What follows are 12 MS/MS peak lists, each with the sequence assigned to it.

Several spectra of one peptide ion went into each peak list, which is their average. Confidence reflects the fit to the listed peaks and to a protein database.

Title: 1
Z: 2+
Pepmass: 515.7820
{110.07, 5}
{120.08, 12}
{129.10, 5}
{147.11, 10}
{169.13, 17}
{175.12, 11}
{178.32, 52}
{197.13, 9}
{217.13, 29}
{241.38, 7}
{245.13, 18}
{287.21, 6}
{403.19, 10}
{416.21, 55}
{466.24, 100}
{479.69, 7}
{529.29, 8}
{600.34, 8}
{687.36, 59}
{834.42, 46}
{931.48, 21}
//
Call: VPFSALPGDK
Certainty: confident, 99%
Chemical formula: C48H75N11O14
Intensity explained: 82%
Explained peaks:
ion	m/z
Imm-F	120.08
y(1)-H2O+	129.10
y(1)+	147.11
a(2)+	169.13
b(2)+	197.13
internal-PF-CO	217.13
internal-PF	245.13
internal-PFSA	403.19
y(4)+	416.21
y(9)++	466.24
y(5)+	529.29
y(6)+	600.34
y(7)+	687.36
y(8)+	834.42
y(9)+	931.48

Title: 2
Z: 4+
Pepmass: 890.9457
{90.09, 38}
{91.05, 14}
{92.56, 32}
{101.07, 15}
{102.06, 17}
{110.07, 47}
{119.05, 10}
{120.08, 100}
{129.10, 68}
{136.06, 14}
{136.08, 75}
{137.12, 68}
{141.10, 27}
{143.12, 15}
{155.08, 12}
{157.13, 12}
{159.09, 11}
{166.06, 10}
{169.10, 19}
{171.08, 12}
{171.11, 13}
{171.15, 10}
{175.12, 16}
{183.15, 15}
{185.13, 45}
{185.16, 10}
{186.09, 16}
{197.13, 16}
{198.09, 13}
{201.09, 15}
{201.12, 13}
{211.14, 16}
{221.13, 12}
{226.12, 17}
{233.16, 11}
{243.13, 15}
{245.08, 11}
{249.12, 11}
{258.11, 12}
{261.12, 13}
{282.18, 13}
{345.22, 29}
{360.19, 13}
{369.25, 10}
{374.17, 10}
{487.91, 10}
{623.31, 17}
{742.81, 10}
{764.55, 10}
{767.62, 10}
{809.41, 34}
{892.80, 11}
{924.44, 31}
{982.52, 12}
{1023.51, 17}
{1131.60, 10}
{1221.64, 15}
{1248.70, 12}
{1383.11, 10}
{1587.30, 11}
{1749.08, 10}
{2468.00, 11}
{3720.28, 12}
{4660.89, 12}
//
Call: VASVLM[Oxidation]SKTFDNGVIC[Carbamidomethyl]ASEQSVVVVDSVYDAVR
Certainty: probable, 90%
Chemical formula: C153H250N40O53S2
Intensity explained: 33%
Explained peaks:
ion	m/z
Imm-Q	101.07
Imm-E	102.06
Imm-F	120.08
Imm-Y	136.08
a(2)+	143.12
b(2)+	171.11
y(1)+	175.12
y(3)+	345.22
internal-VLM[Oxidation]	360.19
y(5)+	623.31
y(7)+	809.41
y(8)+	924.44
y(9)+	1023.51
b(11)-CH4SO+	1131.60
y(11)+	1221.64

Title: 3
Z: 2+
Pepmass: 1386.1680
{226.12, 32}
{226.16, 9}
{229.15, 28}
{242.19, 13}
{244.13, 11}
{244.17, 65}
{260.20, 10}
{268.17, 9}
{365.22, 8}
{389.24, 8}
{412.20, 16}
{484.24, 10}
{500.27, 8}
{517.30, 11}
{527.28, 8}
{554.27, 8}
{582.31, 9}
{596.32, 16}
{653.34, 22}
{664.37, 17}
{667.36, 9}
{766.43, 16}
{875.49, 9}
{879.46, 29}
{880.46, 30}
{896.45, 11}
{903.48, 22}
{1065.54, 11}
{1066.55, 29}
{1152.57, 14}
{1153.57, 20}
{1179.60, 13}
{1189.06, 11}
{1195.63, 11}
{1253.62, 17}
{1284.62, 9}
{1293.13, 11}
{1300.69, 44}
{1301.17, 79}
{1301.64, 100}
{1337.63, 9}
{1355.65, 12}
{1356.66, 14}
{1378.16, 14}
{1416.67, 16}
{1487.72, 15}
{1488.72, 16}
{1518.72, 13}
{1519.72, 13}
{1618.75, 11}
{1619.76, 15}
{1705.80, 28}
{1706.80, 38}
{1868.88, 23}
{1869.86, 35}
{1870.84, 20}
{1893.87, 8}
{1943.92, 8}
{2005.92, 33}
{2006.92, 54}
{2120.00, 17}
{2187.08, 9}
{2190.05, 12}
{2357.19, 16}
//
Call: VAPQWAIHYSMAYTSWSQFQELK
Certainty: confident, 99%
Chemical formula: C130H183N31O35S
Intensity explained: 60%
Explained peaks:
ion	m/z
internal-PQ	226.12
y(2)-H2O+	242.19
y(2)+	260.20
b(3)+	268.17
y(3)+	389.24
internal-PQW	412.20
y(4)-NH3+	500.27
y(4)+	517.30
b(5)+	582.31
internal-PQWAI	596.32
b(6)+	653.34
y(5)+	664.37
b(7)+	766.43
a(8)+	875.49
y(7)+	879.46
y(7)+ isotope	880.46
b(8)+	903.48
y(8)+	1065.54
b(9)+	1066.55
y(9)+	1152.57
b(10)+	1153.57
y(10)+	1253.62
b(11)+	1284.62
b(12)-H2O+	1337.63
b(12)+	1355.65
b(12)+ isotope	1356.66
y(11)+	1416.67
y(12)+	1487.72
y(12)+ isotope	1488.72
b(13)+	1518.72
b(13)+ isotope	1519.72
y(13)+	1618.75
b(14)+	1619.76
y(14)+	1705.80
b(15)+	1706.80
y(15)+	1868.88
y(15)+ isotope	1869.86
y(15)+ 2nd isotope	1870.84
y(16)+	2005.92
y(16)+ isotope	2006.92
y(18)+	2190.05

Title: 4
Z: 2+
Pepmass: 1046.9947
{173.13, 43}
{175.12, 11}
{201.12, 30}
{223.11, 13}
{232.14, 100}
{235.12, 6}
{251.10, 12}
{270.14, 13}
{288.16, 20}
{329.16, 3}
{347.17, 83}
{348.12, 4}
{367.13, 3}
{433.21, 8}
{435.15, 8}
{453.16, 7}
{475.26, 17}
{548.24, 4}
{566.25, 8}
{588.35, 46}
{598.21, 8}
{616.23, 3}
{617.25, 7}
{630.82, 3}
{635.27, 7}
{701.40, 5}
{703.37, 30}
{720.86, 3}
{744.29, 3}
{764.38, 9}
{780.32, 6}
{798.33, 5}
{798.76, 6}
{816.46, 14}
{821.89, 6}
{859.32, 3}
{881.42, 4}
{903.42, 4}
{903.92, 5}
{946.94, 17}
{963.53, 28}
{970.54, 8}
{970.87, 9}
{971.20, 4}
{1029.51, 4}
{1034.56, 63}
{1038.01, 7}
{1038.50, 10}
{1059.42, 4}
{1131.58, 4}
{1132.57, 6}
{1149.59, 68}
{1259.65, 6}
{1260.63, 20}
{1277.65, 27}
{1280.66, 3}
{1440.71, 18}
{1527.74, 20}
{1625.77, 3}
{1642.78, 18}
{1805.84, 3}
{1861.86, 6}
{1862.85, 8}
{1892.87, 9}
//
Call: TVSYDSYQN[Deamidated]AFIDLKN[Deamidated]GR
Certainty: confident, 99%
Chemical formula: C92H137N23O33
Intensity explained: 88%
Explained peaks:
ion	m/z
a(2)+	173.13
y(1)+	175.12
b(2)+	201.12
internal-SY-CO	223.11
y(2)+	232.14
internal-SY	251.10
b(3)-H2O+	270.14
b(3)+	288.16
y(3)-H2O+	329.16
y(3)+	347.17
b(4)-H2O+	433.21
internal-SYDS	453.16
y(4)+	475.26
b(5)-H2O+	548.24
b(5)+	566.25
y(5)+	588.35
y(11)-NH3++	630.82
b(6)-H2O+	635.27
y(6)+	703.37
y(12)++	720.86
y(13)++	764.38
b(7)-H2O+	798.33
y(7)+	816.46
y(14)++	821.89
y(15)++	903.42
y(15)++ isotope	903.92
y(16)++	946.94
y(8)+	963.53
y(9)+	1034.56
b(9)+	1059.42
y(10)-H2O+	1131.58
y(10)-NH3+	1132.57
y(10)+	1149.59
y(11)-H2O+	1259.65
y(11)-NH3+	1260.63
y(11)+	1277.65
y(12)+	1440.71
y(13)+	1527.74
y(14)+	1642.78
y(15)+	1805.84
b(16)+	1861.86
b(16)+ isotope	1862.85
y(16)+	1892.87

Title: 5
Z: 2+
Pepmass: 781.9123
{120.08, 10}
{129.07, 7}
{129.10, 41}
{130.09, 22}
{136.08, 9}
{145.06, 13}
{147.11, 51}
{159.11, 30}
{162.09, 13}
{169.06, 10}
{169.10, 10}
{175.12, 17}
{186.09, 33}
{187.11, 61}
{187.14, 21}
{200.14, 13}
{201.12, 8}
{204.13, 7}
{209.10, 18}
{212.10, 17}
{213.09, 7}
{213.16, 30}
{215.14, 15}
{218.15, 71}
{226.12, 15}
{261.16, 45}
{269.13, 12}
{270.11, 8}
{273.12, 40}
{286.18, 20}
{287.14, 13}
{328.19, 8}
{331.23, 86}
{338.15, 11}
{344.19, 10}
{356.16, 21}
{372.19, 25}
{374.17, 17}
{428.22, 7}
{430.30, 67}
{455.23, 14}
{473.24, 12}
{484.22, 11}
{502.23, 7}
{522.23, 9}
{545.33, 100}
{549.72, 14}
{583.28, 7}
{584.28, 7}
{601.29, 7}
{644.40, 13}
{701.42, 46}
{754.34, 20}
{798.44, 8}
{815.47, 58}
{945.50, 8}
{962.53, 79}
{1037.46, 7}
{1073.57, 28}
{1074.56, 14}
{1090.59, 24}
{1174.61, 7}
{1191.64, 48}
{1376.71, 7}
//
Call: VSGQTQFNGVN[Deamidated]VLAK
Certainty: confident, 99%
Chemical formula: C68H111N19O23
Intensity explained: 78%
Explained peaks:
ion	m/z
Imm-F	120.08
y(1)-H2O+	129.10
y(1)-NH3+	130.09
internal-SG	145.06
y(1)+	147.11
a(2)+	159.11
b(2)-H2O+	169.10
internal-GQ	186.09
b(2)+	187.11
y(2)-H2O+	200.14
y(2)-NH3+	201.12
internal-VL	213.16
y(2)+	218.15
b(3)-H2O+	226.12
internal-GQT-H2O	269.13
internal-SGQ	273.12
internal-GQT	287.14
internal-N[Deamidated]VL	328.19
y(3)+	331.23
a(4)+	344.19
b(4)+	372.19
internal-SGQT	374.17
y(4)+	430.30
b(5)-H2O+	455.23
b(5)+	473.24
y(5)+	545.33
b(6)-H2O+	583.28
b(6)+	601.29
y(6)+	644.40
y(7)+	701.42
y(8)-NH3+	798.44
y(8)+	815.47
y(9)-NH3+	945.50
y(9)+	962.53
y(10)-NH3+	1073.57
y(10)-NH3+ isotope	1074.56
y(10)+	1090.59
y(11)-NH3+	1174.61
y(11)+	1191.64
y(13)+	1376.71

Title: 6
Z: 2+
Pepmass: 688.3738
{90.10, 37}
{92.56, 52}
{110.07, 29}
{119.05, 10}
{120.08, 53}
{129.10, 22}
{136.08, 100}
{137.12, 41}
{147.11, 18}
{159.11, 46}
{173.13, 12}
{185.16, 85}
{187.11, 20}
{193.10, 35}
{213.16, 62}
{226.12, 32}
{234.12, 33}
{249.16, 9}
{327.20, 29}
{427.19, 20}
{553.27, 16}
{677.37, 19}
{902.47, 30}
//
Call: VLNFPQSNLCLK
Certainty: probable, 90%
Chemical formula: C62H102N16O17S
Intensity explained: 42%
Explained peaks:
ion	m/z
Imm-F	120.08
y(1)-H2O+	129.10
y(1)+	147.11
a(2)+	185.16
b(2)+	213.16
b(3)+	327.20
internal-PQSN	427.19
y(6)+	677.37
y(8)+	902.47

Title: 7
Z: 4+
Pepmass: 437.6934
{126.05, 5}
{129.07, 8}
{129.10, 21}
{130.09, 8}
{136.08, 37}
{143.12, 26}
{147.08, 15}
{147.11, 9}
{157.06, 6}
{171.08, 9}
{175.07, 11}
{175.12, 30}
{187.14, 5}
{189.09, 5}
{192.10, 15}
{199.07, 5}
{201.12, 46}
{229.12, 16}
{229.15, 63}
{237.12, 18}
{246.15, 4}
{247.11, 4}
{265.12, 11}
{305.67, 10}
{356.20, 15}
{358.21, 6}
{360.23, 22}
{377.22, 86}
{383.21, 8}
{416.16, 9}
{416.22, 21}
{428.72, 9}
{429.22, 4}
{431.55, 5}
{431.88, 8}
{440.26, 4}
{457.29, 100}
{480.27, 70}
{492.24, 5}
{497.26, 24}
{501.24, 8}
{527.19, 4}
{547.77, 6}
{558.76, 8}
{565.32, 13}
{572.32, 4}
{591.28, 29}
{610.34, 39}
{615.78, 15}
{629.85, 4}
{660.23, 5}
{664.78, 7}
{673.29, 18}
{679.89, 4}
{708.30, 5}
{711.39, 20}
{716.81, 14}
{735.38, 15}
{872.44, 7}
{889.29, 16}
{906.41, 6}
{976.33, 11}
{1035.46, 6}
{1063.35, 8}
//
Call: VESSDNDEHYDPGKR
Certainty: confident, 99%
Chemical formula: C71H106N22O30
Intensity explained: 44%
Explained peaks:
ion	m/z
Imm-Y	136.08
internal-SS-CO	147.08
internal-SS-H2O	157.06
internal-SS	175.07
y(1)+	175.12
a(2)+	201.12
b(2)+	229.12
y(4)++	229.15
y(3)+	360.23
internal-HYD	416.16
y(4)-NH3+	440.26
y(4)+	457.29
y(8)-H2O++	492.24
y(8)++	501.24
y(9)++	558.76
y(5)+	572.32
y(10)++	615.78
y(11)-NH3++	664.78
y(11)++	673.29
y(12)-NH3++	708.30
y(12)++	716.81
y(6)+	735.38
y(7)+	872.44

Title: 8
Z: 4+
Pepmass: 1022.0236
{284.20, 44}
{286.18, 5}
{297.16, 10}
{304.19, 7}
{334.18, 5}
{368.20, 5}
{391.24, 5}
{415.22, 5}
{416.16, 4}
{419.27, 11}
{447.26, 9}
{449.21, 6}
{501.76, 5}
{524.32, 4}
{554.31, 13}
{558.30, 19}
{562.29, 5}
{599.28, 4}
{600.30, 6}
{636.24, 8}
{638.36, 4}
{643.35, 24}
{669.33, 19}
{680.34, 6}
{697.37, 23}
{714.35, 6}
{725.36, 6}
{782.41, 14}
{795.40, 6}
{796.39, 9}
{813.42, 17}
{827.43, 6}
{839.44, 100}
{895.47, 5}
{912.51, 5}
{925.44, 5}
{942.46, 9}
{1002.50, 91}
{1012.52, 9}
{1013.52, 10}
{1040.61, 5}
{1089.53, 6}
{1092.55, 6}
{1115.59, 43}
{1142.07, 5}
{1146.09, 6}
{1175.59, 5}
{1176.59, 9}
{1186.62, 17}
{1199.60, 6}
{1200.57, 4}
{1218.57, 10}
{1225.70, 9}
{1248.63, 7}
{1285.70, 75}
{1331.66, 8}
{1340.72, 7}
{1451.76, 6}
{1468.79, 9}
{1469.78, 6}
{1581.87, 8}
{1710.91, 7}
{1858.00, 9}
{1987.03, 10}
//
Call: VHFSAIQGNGFKTLAEGQNVEFEIQDGQKGPAAVNVTAI
Certainty: probable, 90%
Chemical formula: C181H282N50O58
Intensity explained: 12%
Explained peaks:
ion	m/z
y(3)-H2O+	286.18
y(3)+	304.19
y(10)+	912.51
y(11)+	1040.61
y(13)+	1225.70
y(24)-H2O++	1248.63
y(14)+	1340.72
y(15)-NH3+	1451.76
y(15)+	1468.79
y(15)+ isotope	1469.78
y(16)+	1581.87
y(17)+	1710.91
y(18)+	1858.00
y(19)+	1987.03

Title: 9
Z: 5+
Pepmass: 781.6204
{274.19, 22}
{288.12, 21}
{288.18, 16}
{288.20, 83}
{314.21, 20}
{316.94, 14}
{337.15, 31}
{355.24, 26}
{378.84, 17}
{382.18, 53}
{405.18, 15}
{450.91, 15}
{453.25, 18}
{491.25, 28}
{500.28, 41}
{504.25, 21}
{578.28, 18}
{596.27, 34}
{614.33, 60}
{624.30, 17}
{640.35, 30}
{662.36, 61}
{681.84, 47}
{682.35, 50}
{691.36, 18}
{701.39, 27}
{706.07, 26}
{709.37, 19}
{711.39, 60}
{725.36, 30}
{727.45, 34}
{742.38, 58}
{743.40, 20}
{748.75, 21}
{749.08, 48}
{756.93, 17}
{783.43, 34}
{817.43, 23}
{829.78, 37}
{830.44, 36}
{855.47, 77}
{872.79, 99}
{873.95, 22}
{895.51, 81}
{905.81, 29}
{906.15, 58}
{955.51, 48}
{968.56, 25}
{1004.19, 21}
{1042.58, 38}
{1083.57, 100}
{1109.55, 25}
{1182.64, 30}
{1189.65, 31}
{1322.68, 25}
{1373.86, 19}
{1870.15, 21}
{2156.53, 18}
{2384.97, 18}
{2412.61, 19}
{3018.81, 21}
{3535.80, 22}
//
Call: VAAIFRHDRPIRPQGSTIVEAGDEVFFIAASQHIR
Certainty: probable, 90%
Chemical formula: C175H275N53O49
Intensity explained: 33%
Explained peaks:
ion	m/z
y(2)+	288.20
internal-TIV	314.21
b(4)+	355.24
y(5)+	640.35
y(12)++	709.37
y(6)+	711.39
b(20)+++	748.75
b(20)+++ isotope	749.08
b(13)-NH3++	756.93
b(23)+++	829.78
b(24)+++	872.79
y(8)+	895.51
b(25)+++	905.81
b(25)+++ isotope	906.15
y(9)+	1042.58
y(10)+	1189.65

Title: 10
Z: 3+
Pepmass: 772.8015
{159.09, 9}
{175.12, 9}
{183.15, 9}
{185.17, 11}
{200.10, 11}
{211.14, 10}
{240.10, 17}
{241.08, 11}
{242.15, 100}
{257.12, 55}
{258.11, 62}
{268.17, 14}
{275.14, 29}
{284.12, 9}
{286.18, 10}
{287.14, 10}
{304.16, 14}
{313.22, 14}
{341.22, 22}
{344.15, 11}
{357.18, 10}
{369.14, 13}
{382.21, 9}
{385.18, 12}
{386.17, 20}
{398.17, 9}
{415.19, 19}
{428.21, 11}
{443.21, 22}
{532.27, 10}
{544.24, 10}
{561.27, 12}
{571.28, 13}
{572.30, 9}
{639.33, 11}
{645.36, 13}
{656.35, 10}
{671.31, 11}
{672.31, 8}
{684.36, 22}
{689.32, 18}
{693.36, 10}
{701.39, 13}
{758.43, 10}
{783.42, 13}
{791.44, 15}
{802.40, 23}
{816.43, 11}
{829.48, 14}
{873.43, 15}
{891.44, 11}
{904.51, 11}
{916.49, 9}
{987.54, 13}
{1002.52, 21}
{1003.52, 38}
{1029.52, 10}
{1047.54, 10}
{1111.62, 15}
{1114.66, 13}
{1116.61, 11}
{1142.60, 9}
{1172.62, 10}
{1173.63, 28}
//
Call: VAPLSLLVPVVGLASAALLLDER
Certainty: probable, 90%
Chemical formula: C107H186N26O30
Intensity explained: 10%
Explained peaks:
ion	m/z
y(1)+	175.12
b(3)+	268.17
y(2)-NH3+	287.14
y(2)+	304.16
y(4)+	532.27
y(5)+	645.36
y(6)+	758.43
y(7)+	829.48
y(9)+	987.54

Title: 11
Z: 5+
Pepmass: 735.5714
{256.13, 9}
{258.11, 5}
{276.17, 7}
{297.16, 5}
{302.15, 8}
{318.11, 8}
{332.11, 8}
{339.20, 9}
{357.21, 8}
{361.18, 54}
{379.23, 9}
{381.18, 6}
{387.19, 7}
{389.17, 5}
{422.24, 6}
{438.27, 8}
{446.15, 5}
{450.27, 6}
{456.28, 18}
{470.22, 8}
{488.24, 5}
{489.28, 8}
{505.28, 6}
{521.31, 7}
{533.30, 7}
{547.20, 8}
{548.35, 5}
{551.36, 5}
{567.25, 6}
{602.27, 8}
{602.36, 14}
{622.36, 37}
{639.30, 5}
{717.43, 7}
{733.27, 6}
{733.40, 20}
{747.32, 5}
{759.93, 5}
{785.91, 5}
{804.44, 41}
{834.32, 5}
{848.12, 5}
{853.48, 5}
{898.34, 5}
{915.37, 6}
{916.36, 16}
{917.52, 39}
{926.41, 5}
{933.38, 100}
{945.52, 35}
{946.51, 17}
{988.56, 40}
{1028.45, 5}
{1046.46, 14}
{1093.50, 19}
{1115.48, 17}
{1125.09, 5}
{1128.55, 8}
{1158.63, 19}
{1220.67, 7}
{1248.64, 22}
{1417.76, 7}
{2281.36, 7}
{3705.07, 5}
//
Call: VTGETNTDDLSPAPDAWSRPDIPLHALAMLKN[Deamidated]AR
Certainty: probable, 90%
Chemical formula: C159H253N45O53S
Intensity explained: 54%
Explained peaks:
ion	m/z
internal-SPA	256.13
internal-TDD	332.11
internal-LKN[Deamidated]	357.21
y(3)+	361.18
internal-PAPD	381.18
b(4)+	387.19
internal-TGET	389.17
internal-NTDD	446.15
b(5)-H2O+	470.22
b(5)+	488.24
y(4)+	489.28
b(6)+	602.27
y(5)+	602.36
y(6)+	733.40
y(7)+	804.44
b(9)-H2O+	915.37
b(9)-NH3+	916.36
y(8)+	917.52
b(9)+	933.38
y(9)+	988.56
b(10)-H2O+	1028.45
b(10)+	1046.46
b(11)-H2O+	1115.48

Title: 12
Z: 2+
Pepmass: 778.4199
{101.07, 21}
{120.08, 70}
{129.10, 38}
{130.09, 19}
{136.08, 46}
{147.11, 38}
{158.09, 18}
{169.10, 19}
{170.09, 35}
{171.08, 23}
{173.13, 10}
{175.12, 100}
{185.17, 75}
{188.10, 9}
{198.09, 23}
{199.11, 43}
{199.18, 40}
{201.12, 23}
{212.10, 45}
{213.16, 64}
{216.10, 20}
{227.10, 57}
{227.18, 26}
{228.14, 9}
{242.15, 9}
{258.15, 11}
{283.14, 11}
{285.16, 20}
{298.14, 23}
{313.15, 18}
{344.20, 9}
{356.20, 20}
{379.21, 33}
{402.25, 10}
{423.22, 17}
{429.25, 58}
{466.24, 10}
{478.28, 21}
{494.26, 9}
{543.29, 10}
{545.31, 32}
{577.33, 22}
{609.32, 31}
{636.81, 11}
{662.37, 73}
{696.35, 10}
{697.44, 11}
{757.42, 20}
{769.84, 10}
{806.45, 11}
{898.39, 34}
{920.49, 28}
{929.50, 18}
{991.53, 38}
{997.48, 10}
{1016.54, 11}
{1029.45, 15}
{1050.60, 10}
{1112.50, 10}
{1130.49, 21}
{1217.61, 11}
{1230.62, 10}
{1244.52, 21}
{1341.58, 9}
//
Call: VLLDN[Deamidated]ATATINPGQK
Certainty: confident, 99%
Chemical formula: C67H114N18O24
Intensity explained: 28%
Explained peaks:
ion	m/z
Imm-Q	101.07
y(1)-H2O+	129.10
y(1)-NH3+	130.09
y(1)+	147.11
a(2)+	185.17
b(2)+	213.16
y(2)-NH3+	258.15
internal-PGQ	283.14
y(7)++	379.21
y(4)+	429.25
y(5)+	543.29
b(6)-H2O+	609.32
y(7)+	757.42
y(9)+	929.50
y(12)+	1230.62

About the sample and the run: Organism of origin: Escherichia coli. Fragmentation technique: HCD.